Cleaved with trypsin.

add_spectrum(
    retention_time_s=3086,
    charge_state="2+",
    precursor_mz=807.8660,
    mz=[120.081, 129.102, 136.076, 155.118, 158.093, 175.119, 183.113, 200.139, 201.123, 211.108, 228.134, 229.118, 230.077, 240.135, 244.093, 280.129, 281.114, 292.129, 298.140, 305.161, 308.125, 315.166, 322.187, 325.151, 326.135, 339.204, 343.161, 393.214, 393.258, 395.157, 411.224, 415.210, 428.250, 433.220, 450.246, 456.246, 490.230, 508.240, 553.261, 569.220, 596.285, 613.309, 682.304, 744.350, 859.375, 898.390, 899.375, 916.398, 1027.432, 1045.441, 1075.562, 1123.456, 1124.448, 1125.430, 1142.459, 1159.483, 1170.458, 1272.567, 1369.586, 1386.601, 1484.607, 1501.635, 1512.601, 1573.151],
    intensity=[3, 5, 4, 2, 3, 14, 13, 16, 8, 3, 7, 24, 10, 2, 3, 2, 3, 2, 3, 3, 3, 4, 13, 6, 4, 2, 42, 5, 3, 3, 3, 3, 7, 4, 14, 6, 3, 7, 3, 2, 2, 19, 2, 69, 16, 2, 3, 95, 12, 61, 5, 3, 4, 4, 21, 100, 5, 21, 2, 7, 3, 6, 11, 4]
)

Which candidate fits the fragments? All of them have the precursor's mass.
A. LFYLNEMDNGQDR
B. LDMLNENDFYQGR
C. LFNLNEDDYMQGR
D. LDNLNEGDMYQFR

The answer is LDNLNEGDMYQFR, option D. Counting the matched b and y ions gives 2 for A, 4 for B, 2 for C and 15 for D.

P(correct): 99%
Peak annotations: 120.081 imm(F), 136.076 imm(Y), 158.093 y1-NH3, 175.119 y1, 200.139 internal NL-CO, 201.123 a2, 211.108 b2-H2O, 228.134 internal NL, 229.118 b2, 230.077 internal DN, 244.093 internal NE, 292.129 internal YQ, 305.161 y2-NH3, 315.166 a3, 322.187 y2, 325.151 b3-H2O, 326.135 b3-NH3, 343.161 b3, 428.250 a4, 433.220 y3-NH3, 450.246 y3, 456.246 b4, 553.261 b5-NH3, 596.285 y4-NH3, 613.309 y4, 682.304 b6-NH3, 744.350 y5, 859.375 y6, 898.390 y7-H2O, 899.375 y7-NH3, 916.398 y7, 1027.432 y8-H2O, 1045.441 y8, 1142.459 y9-NH3, 1159.483 y9, 1272.567 y10, 1369.586 y11-NH3, 1386.601 y11, 1484.607 y12-NH3, 1501.635 y12